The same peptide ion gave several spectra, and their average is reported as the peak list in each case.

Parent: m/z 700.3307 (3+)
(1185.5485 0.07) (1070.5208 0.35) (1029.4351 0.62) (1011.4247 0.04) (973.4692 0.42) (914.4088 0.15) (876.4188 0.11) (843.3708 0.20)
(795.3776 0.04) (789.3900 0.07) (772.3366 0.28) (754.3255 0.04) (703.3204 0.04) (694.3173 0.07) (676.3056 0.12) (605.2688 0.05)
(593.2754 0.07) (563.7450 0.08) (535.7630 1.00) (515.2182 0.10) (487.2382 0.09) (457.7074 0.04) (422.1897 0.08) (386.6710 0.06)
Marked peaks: 386.6710: b8(2+), 422.1897: b9(2+), 457.7074: b10(2+), 487.2382: y9(2+), 515.2182: b11(2+), 535.7630: y10(2+), 563.7450: b12(2+), 593.2754: y11(2+), 605.2688: y5, 676.3056: y6, 694.3173: precursor-18(3+), 703.3204: b15-18(2+), 754.3255: b8-18, 772.3366: b8, 789.3900: y7, 843.3708: b9, 876.4188: y8, 914.4088: b10, 973.4692: y9, 1011.4247: b11-18, 1029.4351: b11, 1070.5208: y10, 1185.5485: y11
Top hit: SKDDPSAAAADPPSLAEAEEK
Chance of being right: 90%
Theoretical neutral mass: 2097.9702 Da; Backbone bonds with an ion: 9 of 20; Residues the ladder does not order: S1-A8, E17-K21

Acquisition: Sample source (organism): Zea mays. Tandem mass spectra were obtained by CID.